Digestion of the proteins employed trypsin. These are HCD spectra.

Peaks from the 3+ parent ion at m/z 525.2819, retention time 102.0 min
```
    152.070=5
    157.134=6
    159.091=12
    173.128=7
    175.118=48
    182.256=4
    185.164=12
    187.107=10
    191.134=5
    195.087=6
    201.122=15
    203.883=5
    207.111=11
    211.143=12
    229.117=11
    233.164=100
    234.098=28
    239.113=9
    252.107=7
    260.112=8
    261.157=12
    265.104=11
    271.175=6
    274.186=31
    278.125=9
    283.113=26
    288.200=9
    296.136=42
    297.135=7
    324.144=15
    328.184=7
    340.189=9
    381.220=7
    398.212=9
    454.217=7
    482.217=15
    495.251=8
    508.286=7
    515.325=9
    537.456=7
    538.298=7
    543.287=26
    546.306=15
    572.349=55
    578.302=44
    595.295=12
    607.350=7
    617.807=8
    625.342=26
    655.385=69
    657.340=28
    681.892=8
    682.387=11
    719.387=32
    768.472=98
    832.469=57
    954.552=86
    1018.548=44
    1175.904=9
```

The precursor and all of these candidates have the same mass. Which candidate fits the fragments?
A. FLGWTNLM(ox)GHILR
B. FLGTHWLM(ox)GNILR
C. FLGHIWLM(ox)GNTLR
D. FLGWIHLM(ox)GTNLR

Answer B: FLGTHWLM(ox)GNILR. b and y ions with a match: 4 for A, 10 for B, 4 for C and 4 for D.

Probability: 0.99
Fragment assignments: 233.164 [a2], 768.472 [y7-64], 954.552 [y8-64], 655.385 [y6-64], 832.469 [y7], 572.349 [y5], 175.118 [y1], 1018.548 [y8], 578.302 [y9^2+], 296.136 [internal-GTH], 719.387 [y6], 657.340 [y11^2+], 625.342 [y11-64^2+], 546.306 [y9-64^2+], 159.091 [W immonium], 261.157 [b2], 515.325 [y4], 278.125 [internal-GTH-18], 288.200 [y2], 271.175 [y2-17]